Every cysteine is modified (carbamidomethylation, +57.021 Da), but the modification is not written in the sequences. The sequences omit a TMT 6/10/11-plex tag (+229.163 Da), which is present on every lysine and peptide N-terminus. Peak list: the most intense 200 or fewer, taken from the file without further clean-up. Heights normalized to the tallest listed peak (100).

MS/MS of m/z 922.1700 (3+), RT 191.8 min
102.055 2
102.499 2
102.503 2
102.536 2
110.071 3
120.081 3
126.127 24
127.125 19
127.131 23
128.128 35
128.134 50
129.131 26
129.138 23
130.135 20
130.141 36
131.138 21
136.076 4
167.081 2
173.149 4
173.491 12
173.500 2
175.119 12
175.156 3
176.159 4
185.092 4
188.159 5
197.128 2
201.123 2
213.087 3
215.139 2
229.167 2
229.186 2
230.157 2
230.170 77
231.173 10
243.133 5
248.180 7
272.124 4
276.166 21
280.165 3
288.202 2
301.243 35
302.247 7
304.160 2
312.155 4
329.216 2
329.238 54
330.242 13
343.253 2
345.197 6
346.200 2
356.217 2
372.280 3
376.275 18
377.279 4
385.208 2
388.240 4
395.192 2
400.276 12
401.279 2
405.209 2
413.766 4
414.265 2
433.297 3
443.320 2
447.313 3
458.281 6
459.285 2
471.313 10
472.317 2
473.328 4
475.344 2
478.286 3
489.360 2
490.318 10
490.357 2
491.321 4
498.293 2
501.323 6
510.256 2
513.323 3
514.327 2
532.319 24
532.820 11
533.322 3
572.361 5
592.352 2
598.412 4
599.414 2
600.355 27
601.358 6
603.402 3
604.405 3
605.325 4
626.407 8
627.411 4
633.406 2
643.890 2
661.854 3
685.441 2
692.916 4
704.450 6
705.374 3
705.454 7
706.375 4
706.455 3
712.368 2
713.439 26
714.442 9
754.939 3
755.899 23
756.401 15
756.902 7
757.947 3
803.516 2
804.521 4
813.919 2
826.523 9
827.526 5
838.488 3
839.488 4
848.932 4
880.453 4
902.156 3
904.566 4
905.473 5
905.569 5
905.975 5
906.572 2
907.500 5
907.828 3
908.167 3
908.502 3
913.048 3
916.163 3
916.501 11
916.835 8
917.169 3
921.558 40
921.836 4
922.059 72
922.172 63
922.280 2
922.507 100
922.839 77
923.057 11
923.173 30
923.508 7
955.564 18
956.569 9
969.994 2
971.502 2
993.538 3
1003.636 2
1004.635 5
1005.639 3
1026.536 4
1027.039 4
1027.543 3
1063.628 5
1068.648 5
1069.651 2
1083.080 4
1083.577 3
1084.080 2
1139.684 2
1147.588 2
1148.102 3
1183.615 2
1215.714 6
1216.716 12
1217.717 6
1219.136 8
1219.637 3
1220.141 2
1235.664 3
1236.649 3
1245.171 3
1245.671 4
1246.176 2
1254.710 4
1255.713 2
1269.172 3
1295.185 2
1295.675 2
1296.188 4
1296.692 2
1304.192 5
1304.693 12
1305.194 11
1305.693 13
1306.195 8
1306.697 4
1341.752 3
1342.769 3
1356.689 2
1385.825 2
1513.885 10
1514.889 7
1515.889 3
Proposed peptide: VAAEILEIADTSSGDKTSLETR (confident)
Mods: only the fixed ones; Mass error: -0.9 ppm; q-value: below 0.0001; Precursor neutral mass: 2763.488 Da
Labelled peaks: 102.055 (imm E); 126.127 (tag reporter); 127.125 (tag reporter); 127.131 (tag reporter); 128.128 (tag reporter); 128.134 (tag reporter); 129.131 (tag reporter); 129.138 (tag reporter); 130.135 (tag reporter); 130.141 (tag reporter); 131.138 (tag reporter); 175.119 (y1); 201.123 (internal SL); 215.139 (internal EI-CO); 230.170 (tag ion); 231.173 (tag ion 13C); 243.133 (internal EI); 272.124 (internal AAE); 276.166 (y2); 301.243 (a1); 302.247 (a1 13C); 329.238 (b1); 330.242 (b1 13C); 356.217 (internal EIL); 372.280 (a2); 385.208 (internal AAEI); 400.276 (b2); 401.279 (b2 13C); 405.209 (y3); 443.320 (a3); 471.313 (b3); 472.317 (b3 13C); 532.319 (y7(2+)); 532.820 (y7(2+) 13C); 533.322 (y7(2+) 13C2); 572.361 (a4); 600.355 (b4); 601.358 (b4 13C); 605.325 (y5); 661.854 (y10(2+)); 685.441 (a5); 705.374 (y11(2+)); 706.375 (y6); 713.439 (b5); 714.442 (b5 13C); 755.899 (y12(2+)); 756.401 (y12(2+) 13C); 756.902 (y12(2+) 13C2); 826.523 (b6); 827.526 (b6 13C); 848.932 (y14(2+)); 905.473 (y15(2+)); 905.975 (y15(2+) 13C); 916.163 (precursor-H2O(3+)); 916.501 (precursor-NH3(3+)); 916.835 (precursor-NH3(3+) 13C); 917.169 (precursor-NH3(3+) 13C2); 922.172 (precursor(3+)); 922.507 (precursor(3+) 13C); 922.839 (precursor(3+) 13C2); 923.173 (precursor(3+) 13C3); 955.564 (b7); 956.569 (b7 13C); 969.994 (y16(2+)); 1026.536 (y17(2+)); 1027.039 (y17(2+) 13C); 1027.543 (y17(2+) 13C2); 1063.628 (y7); 1068.648 (b8); 1069.651 (b8 13C); 1083.080 (y18(2+)); 1083.577 (y18(2+) 13C); 1084.080 (y18(2+) 13C2); 1139.684 (b9); 1147.588 (y19(2+)); 1236.649 (b20-NH3(2+)); 1245.171 (b20(2+)); 1245.671 (b20(2+) 13C); 1246.176 (b20(2+) 13C2); 1254.710 (b10); 1255.713 (b10 13C); 1304.693 (y10-H2O); 1305.693 (y10-H2O 13C); 1306.697 (y10-H2O 13C2)
Probably mixed in: VPSLPDVTVTLGGK (2+, m/z 921.06): 376.275 (y1); 433.297 (y2); 490.318 (y3); 513.323 (b3); 603.402 (y4); 626.407 (b4); 704.450 (y5); 803.516 (y6); 838.488 (b6); 904.566 (y7); 1003.636 (y8); 1215.714 (y10)

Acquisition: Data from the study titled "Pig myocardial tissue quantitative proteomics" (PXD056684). In terms of species, the sample is from Sus scrofa domesticus. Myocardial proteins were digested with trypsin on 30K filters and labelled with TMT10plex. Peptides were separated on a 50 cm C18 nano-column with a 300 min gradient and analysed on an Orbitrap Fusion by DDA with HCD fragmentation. Sample details: strain: Large White; material: myocardial tissue. The proteins underwent trypsin digestion. Instrument = Orbitrap Fusion; fragmentation = HCD.